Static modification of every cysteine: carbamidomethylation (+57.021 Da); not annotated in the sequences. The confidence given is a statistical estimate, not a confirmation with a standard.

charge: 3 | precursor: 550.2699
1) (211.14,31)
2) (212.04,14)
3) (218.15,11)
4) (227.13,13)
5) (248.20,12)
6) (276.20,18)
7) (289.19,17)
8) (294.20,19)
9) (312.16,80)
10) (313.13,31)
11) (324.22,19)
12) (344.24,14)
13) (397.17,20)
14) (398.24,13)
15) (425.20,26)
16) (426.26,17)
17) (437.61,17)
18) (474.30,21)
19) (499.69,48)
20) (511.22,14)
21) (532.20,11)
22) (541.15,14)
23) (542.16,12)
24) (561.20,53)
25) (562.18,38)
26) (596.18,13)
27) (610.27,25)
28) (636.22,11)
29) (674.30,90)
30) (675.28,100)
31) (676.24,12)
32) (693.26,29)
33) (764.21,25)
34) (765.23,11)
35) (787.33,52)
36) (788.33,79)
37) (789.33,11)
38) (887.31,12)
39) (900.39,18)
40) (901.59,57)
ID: QGEPVVFQAGSSETGR (confidence 90%)
PTMs: none
Matched intensity: 11%
Backbone bonds with an ion: 5 of 15
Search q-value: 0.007
Peak annotations: 636.22 y6, 693.26 y7, 764.21 y8, 511.22 b5, 610.27 b6, 532.20 y5-17, 765.23 y8 isotope

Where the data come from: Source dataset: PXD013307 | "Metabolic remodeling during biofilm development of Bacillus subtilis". Source species: Bacillus subtilis subsp. subtilis NCIB 3610 = ATCC 6051 = DSM 10. Experimental condition: strain: NCIB 3610; material: pellicle biofilm cells; time: 28 h. Enzyme: trypsin. Fragmentation mode: HCD. Fragment m/z values are accurate only to about 0.5.